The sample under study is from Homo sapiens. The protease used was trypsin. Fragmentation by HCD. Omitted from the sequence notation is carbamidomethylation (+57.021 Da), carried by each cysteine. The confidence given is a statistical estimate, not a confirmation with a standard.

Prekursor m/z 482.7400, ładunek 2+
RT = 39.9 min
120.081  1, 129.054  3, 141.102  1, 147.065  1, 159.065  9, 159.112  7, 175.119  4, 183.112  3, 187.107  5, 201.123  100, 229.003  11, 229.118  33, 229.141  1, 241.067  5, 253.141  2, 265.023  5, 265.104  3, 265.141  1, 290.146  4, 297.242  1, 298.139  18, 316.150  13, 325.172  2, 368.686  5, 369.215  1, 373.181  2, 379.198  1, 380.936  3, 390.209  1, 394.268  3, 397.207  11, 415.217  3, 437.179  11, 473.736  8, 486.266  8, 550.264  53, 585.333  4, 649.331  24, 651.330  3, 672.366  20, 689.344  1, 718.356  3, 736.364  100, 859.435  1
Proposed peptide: DLSVLM(ox)DR (high)
PTMs: oxidation on M6; Precursor mass error: -4.2 ppm; Intensity explained: 88%; Source protein: Nucleolar pre-ribosomal-associated protein 1 (URB1, O60287); Taxon: Homo sapiens; Measured neutral mass: 963.465 Da; Order not shown by the fragments: D1-L2
Fragment assignments: 201.12 is a2, 736.36 is y6, 550.26 is y4, 229.12 is b2, 649.33 is y5, 672.37 is y6-CH4SO, 298.14 is b3-H2O, 316.15 is b3, 437.18 is y3, 397.21 is b4-H2O, 486.27 is y4-CH4SO, 473.74 is precursor-H2O++, 159.11 is internal SV-CO, 368.69 is y6++, 187.11 is internal SV, 175.12 is y1, 585.33 is y5-CH4SO, 290.15 is y2, 415.22 is b4, 718.36 is y6-H2O, 373.18 is y3-CH4SO, 325.17 is y5++